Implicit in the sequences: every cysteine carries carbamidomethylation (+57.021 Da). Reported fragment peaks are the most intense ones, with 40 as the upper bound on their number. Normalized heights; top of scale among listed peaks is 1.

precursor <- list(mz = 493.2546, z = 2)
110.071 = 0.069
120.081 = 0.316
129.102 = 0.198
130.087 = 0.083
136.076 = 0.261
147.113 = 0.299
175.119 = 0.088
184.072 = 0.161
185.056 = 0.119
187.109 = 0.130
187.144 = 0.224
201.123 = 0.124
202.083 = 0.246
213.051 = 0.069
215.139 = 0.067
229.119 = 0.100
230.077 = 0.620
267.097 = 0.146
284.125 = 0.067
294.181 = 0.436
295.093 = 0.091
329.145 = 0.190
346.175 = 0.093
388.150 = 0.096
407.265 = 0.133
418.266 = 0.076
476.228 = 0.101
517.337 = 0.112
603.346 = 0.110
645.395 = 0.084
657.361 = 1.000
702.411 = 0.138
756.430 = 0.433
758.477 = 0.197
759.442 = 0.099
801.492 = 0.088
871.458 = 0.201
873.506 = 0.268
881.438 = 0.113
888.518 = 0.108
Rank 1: NDVYSIFK - firm
PTMs: none | Formula: C46H68N10O14 | Precursor error: +3.0 ppm | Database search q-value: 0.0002 | Neutral mass: 984.495 Da | Order taken from the database: Y4-S5
Fragment ions: 120.08 is imm. F; 129.10 is y1-H2O+; 130.09 is y1-NH3+; 136.08 is imm. Y; 147.11 is y1+; 201.12 is internal SI; 202.08 is a2+; 213.05 is b2-NH3+; 230.08 is b2+; 294.18 is y2+; 329.15 is b3+; 407.27 is y3+; 657.36 is y5+; 756.43 is y6+; 871.46 is y7+

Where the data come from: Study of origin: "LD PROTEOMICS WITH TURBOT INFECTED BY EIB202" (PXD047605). Species sampled: Scophthalmus maximus. Sample details: material: liver lipid droplets; time: 48 hours post-injection; treatment: PBS injection (control). The sample was digested using trypsin. For these measurements the instrument was Q Exactive HF and fragmentation was done by HCD.